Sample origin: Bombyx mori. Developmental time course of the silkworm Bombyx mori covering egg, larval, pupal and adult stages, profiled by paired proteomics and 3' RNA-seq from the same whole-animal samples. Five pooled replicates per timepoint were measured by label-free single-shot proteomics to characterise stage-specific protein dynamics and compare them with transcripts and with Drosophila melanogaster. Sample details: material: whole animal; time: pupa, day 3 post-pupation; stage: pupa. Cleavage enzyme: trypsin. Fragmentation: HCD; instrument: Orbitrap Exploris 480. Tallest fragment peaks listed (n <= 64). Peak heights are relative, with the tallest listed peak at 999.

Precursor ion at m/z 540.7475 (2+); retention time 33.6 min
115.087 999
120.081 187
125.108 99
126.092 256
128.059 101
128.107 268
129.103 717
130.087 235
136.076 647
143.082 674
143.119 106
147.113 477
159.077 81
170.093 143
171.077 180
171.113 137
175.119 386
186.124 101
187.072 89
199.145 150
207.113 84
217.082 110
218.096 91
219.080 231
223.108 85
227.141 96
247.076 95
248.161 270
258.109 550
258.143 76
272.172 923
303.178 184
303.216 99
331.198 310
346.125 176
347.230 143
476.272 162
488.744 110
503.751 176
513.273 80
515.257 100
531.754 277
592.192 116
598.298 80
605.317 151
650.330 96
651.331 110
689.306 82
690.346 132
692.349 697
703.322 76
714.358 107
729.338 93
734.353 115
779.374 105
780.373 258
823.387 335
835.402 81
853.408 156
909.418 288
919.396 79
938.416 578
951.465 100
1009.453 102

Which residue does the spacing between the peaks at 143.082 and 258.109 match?
Difference 115.027, in line with aspartate (D) (residue mass 115.027).

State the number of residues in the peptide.
A total of 10 residues.

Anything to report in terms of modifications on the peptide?
Modifications to report: none.

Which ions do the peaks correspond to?
y1 +K (147.113), y2 +T (248.161), y3 +V (347.230), y4 +E (476.272), y5 +E (605.317), y6 +S (692.349), y7 +M (823.387), y8 +D (938.416), y9 +A (1009.453), b2 +AA (143.082), b3 +D (258.109), y1-H2O (129.103), y1-NH3 (130.087), a2 (115.087), SEE internal (346.125)

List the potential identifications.
AADMSEEVTK [99%]

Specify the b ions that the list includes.
b2 and b3.

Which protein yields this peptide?
Vacuolar protein sorting-associated protein 13 (A0A8R2LXK8), residues 3124 to 3133; the same sequence is also encoded elsewhere (other genes: 2).

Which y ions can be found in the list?
y1, y2, y3, y4, y5, y6, y7, y8 and y9.